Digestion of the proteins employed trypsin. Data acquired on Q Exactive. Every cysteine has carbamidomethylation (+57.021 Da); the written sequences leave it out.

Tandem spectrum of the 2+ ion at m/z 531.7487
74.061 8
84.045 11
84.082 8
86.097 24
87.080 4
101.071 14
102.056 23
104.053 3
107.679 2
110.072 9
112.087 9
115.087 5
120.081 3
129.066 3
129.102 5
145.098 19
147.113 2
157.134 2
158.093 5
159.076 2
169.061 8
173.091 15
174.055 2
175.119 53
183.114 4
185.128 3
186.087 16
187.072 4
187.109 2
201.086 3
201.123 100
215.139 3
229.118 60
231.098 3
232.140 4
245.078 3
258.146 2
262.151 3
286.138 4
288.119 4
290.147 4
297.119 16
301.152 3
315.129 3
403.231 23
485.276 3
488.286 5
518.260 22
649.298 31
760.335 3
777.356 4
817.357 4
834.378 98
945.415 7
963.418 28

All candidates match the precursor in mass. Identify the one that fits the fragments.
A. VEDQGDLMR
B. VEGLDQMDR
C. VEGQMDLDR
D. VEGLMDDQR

C
b and y ions with a match: 4 for A, 7 for B, 10 for C and 6 for D.

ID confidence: 0.99
Marked peaks:
m/z 175.119: y(1) +R
m/z 290.147: y(2) +D
m/z 403.231: y(3) +L
m/z 518.260: y(4) +D
m/z 649.298: y(5) +M
m/z 777.356: y(6) +Q
m/z 834.378: y(7) +G
m/z 963.418: y(8) +E
m/z 229.118: b(2) +VE
m/z 286.138: b(3) +G
m/z 158.093: y(1)-NH3
m/z 760.335: y(6)-NH3
m/z 817.357: y(7)-NH3
m/z 945.415: y(8)-H2O
m/z 201.123: a(2)
m/z 258.146: a(3)
m/z 159.076: int(EG-CO)
m/z 169.061: int(EG-H2O)
m/z 186.087: int(GQ)
m/z 187.072: int(EG)
m/z 297.119: int(EGQ-H2O)
m/z 315.129: int(EGQ)
m/z 84.045: imm(E-H2O)
m/z 86.097: imm(L/I)
m/z 101.071: imm(Q)
m/z 102.056: imm(E)
m/z 104.053: imm(M)
m/z 112.087: imm(R-NH3)